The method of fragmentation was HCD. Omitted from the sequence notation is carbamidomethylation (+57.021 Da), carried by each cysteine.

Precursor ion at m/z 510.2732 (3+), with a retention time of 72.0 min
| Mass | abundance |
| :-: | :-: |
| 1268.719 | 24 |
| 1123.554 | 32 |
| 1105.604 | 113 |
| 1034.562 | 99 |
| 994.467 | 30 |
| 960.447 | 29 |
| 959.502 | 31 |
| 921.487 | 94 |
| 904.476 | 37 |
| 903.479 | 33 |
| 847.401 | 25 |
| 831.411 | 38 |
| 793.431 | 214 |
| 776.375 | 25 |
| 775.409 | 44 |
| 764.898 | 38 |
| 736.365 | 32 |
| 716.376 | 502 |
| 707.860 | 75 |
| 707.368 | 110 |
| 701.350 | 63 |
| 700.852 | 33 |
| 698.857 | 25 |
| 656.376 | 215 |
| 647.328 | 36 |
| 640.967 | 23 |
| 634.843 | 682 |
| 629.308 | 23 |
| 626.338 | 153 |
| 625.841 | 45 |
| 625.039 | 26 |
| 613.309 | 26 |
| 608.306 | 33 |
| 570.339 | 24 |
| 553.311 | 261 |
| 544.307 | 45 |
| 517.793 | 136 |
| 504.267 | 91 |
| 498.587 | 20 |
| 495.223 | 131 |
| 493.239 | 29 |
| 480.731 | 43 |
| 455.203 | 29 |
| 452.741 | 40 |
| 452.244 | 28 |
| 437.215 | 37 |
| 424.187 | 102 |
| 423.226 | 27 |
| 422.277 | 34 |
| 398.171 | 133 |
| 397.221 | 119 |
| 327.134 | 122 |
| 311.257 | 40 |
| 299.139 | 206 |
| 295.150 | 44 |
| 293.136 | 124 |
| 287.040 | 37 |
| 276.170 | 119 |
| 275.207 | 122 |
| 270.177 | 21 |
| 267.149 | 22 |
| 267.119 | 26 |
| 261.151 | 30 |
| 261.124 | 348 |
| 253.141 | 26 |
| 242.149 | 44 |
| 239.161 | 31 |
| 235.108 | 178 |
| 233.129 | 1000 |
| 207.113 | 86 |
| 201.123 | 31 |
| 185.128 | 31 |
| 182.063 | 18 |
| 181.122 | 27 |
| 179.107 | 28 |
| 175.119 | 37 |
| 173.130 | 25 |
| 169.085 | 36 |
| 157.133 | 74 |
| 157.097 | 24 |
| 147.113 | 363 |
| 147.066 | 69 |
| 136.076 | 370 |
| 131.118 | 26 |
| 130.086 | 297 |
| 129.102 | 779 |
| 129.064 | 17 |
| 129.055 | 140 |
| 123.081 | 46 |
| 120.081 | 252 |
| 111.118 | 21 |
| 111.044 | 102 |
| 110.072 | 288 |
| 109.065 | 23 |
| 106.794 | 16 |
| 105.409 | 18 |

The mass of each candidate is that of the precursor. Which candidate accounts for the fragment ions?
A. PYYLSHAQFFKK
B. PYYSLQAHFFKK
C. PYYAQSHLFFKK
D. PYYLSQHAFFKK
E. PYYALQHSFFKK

E; PYYALQHSFFKK.

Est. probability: 90%
Matched peaks: a2 (233.129), y1-H2O (129.102), y10++ (634.843), y11++ (716.376), imm(Y) (136.076), y1 (147.113), b2 (261.124), y1-NH3 (130.086), imm(H) (110.072), y9++ (553.311), imm(F) (120.081), y5 (656.376), y6 (793.431), YY-CO internal (299.139), YA internal (235.108), y8++ (517.793), YYA internal (398.171), b4 (495.223), YY internal (327.134), y2 (275.207), FK internal (276.170), y6++ (397.221), y9 (1105.604), y11-H2O++ (707.368), b3 (424.187), y7 (921.487), precursor-H2O+++ (504.267), YA-CO internal (207.113), y11-NH3++ (707.860), AL-CO internal (157.133), y10-H2O++ (625.841), y9-H2O++ (544.307), LQ internal (242.149), b8++ (480.731), y7-NH3++ (452.741), precursor++ (764.898), y7-NH3 (904.476), b7++ (437.215), y3 (422.277), y7-H2O (903.479), b5 (608.306), b6 (736.365), AL internal (185.128), b8 (960.447), y7-H2O++ (452.244)